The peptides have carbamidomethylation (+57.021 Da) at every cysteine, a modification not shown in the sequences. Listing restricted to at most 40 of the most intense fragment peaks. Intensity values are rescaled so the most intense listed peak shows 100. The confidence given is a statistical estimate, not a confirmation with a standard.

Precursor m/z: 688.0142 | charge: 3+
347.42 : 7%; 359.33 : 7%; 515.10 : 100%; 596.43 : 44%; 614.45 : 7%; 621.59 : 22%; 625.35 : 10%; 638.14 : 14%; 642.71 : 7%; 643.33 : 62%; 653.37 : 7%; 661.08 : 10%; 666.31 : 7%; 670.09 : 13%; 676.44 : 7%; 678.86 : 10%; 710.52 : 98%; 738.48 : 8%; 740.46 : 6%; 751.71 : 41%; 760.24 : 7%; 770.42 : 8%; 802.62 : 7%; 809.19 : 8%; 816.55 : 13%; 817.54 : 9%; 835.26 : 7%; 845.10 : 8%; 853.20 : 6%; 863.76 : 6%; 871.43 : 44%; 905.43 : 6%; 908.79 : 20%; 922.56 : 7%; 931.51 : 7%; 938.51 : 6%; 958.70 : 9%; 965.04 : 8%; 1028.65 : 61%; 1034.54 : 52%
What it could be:
- ISDIDVDLYPEDNDVIVK, strong, 90%
Modifications: none; Calculated mass: 2061.0154 Da; Share of listed intensity explained: 66%; Precursor neutral mass: 2061.021 Da
Annotation:
| m/z | ion |
|---|---|
| 515.10 | y9(2+) |
| 710.52 | y12(2+) |
| 643.33 | b6 |
| 1028.65 | y9 |
| 1034.54 | b9 |
| 871.43 | b8 |
| 596.43 | y10(2+) |
| 908.79 | b16(2+) |
| 625.35 | b6-H2O |
| 958.70 | b17(2+) |
| 359.33 | y3 |
| 922.56 | y16-H2O(2+) |
| 740.46 | b7-H2O |

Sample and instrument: Organism of origin: Oncorhynchus mykiss. The sample: material: egg; extract: 1% SDS lysate, in-gel trypsin digest. Proteolysis was carried out with trypsin. Recorded with CID fragmentation (instrument: LTQ Orbitrap Elite). Fragment m/z values are accurate only to about 0.5.